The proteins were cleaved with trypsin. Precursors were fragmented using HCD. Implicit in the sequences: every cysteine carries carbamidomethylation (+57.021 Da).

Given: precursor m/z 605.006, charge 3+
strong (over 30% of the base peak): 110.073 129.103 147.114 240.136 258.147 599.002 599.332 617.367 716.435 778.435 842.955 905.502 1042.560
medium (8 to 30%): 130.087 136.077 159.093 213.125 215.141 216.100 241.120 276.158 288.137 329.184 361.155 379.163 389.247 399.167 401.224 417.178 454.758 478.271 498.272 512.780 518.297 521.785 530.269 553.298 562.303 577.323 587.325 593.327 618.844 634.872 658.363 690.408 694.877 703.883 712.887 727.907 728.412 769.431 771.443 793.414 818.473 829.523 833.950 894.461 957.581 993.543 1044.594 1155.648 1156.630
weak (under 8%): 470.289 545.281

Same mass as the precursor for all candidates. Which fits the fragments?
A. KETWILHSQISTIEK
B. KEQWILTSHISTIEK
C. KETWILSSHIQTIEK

Answer: A

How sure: very strong, 99%
Labelled peaks:
y1+ 147.114
y2+ 276.158
y3+ 389.247
y5+ 577.323
y6+ 690.408
y7+ 818.473
y8+ 905.502
y9+ 1042.560
y9++ 521.785
y10+ 1155.648
y11++ 634.872
y12++ 727.907
y13++ 778.435
y14++ 842.955
b2+ 258.147
b4+ 545.281
b5+ 658.363
b6+ 771.443
b7++ 454.758
b8++ 498.272
b9++ 562.303
b10++ 618.844
b12++ 712.887
b13++ 769.431
b14++ 833.950
y1-H2O+ 129.103
y1-NH3+ 130.087
y7-NH3++ 401.224
y9-H2O++ 512.780
b2-H2O+ 240.136
b2-NH3+ 241.120
b9-H2O++ 553.298
b12-H2O++ 703.883
precursor-H2O+++ 599.002
precursor-NH3+++ 599.332
TI internal 215.141
SQ internal 216.100
TW internal 288.137
SQI internal 329.184
ETW-H2O internal 399.167
ETW internal 417.178
ETWI internal 530.269
imm H 110.073
imm W 159.093
y12++ iso1 728.412